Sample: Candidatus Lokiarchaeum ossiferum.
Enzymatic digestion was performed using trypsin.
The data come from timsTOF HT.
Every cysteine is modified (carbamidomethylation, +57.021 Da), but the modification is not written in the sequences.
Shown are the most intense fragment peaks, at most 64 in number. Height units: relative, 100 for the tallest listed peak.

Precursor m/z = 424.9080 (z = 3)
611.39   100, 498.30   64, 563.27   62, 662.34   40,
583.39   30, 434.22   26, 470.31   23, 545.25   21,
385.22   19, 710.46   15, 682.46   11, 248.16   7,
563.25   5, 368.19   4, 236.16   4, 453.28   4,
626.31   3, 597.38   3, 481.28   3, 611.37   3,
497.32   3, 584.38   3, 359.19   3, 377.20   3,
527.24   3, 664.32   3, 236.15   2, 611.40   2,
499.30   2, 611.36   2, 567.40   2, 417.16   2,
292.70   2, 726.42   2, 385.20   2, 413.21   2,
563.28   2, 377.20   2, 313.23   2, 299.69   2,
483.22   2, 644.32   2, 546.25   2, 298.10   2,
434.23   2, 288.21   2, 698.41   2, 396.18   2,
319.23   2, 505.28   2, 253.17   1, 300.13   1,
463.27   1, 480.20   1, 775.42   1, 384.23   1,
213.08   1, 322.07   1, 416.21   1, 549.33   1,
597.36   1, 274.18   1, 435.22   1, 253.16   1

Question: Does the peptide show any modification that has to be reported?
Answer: Negative.

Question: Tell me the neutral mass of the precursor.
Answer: It comes to 1271.702 Da, via (m/z − 1.00728) × 3.

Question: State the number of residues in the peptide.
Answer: The peptide is 11 residues long.

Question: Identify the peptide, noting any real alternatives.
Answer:
#1 IRDLLVEGETK | 99%

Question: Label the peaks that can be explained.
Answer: 248.16 y(2), 377.20 y(3), 434.22 y(4), 563.27 y(5), 662.34 y(6), 775.42 y(7), 385.22 b(3), 498.30 b(4), 611.39 b(5), 710.46 b(6), 359.19 y(3)-H2O, 416.21 y(4)-H2O, 545.25 y(5)-H2O, 546.25 y(5)-NH3, 644.32 y(6)-H2O, 368.19 b(3)-NH3, 481.28 b(4)-NH3, 470.31 a(4), 583.39 a(5), 682.46 a(6)